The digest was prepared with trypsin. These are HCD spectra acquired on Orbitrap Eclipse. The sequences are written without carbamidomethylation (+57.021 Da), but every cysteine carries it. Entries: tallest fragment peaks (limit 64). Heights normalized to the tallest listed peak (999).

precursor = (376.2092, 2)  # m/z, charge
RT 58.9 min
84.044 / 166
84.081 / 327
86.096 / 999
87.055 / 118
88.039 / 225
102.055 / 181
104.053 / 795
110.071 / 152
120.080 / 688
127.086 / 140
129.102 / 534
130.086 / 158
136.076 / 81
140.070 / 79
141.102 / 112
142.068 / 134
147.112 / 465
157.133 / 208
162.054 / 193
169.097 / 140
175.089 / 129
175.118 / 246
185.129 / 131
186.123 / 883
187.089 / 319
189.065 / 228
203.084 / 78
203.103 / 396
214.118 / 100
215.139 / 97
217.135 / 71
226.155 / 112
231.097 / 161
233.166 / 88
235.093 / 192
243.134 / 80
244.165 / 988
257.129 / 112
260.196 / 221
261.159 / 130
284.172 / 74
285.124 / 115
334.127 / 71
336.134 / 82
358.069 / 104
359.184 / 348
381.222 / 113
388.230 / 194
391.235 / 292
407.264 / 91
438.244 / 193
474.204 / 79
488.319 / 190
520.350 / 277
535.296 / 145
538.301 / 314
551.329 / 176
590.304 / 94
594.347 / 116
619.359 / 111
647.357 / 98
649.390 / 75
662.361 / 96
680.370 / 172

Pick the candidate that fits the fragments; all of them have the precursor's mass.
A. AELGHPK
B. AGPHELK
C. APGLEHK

Best fit: A
Matched b and y ions per candidate: 6 for A, 3 for B and 4 for C.

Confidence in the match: 99%
Fragment ions: immonium E-H2O = 84.044, immonium K-NH3 = 84.081, immonium L/I = 86.096, immonium E = 102.055, immonium H = 110.071, y1-H2O = 129.102, y1-NH3 = 130.086, y1 = 147.112, y2-H2O = 226.155, y2 = 244.165, y3 = 381.222, y4 = 438.244, y5 = 551.329, y6-H2O = 662.361, y6 = 680.370